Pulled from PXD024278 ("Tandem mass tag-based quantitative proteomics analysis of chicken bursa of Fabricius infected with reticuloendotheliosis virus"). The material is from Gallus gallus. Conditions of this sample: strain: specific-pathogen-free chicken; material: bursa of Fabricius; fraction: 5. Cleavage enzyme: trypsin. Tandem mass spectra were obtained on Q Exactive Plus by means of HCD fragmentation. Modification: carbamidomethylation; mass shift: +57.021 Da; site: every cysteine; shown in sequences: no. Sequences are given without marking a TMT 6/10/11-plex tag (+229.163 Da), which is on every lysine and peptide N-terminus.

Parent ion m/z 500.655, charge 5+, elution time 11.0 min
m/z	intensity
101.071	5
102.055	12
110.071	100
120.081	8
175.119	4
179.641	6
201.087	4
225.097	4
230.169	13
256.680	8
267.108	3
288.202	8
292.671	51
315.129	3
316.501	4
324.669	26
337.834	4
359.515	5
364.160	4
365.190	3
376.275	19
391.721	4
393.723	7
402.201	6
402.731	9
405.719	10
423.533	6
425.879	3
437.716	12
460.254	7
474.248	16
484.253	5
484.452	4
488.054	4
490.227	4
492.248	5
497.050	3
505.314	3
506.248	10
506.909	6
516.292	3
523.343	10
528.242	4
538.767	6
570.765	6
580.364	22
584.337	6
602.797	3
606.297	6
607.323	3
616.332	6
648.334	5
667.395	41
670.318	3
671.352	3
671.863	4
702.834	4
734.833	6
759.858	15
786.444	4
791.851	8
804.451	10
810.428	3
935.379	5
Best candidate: RM(ox)DPEHEQAENIHSGFK
Estimated confidence: 99%
Elemental formula: C101[13C]8H169N29[15N]2O34S | Share of listed intensity explained: 67% | Backbone bonds with an ion: 13 of 16 | Neutral mass: 2498.239 Da | Order not fixed by the main ion series: R1-D3, P4-E5
Peak labels: 110.071 is H immonium, 667.395 is y4, 324.669 is b3(2+), 580.364 is y3, 376.275 is y1, 230.169 is intact tag, 437.716 is b5(2+), 102.055 is E immonium, 506.248 is b6(2+), 804.451 is y5, 523.343 is y2, 402.731 is y5(2+), 120.081 is F immonium, 791.851 is b11(2+), 393.723 is y5-H2O(2+), 734.833 is b10(2+), 423.533 is b8(3+), 616.332 is y9(2+), 584.337 is b3-CH4SO, 570.765 is b7(2+), 648.334 is b3, 101.071 is Q immonium, 528.242 is b11(3+), 337.834 is b6(3+), 225.097 is int(HS), 490.227 is b10(3+), 201.087 is int(AE), 786.444 is y5-H2O, 364.160 is int(PEH), 267.108 is int(EH), 315.129 is int(AEN), 505.314 is a2, 607.323 is y9-H2O(2+), 810.428 is b5-CH4SO, 670.318 is b9(2+), 365.190 is int(NIH), 497.050 is precursor-H2O(5+), 671.352 is y10-H2O(2+), 516.292 is y7(2+)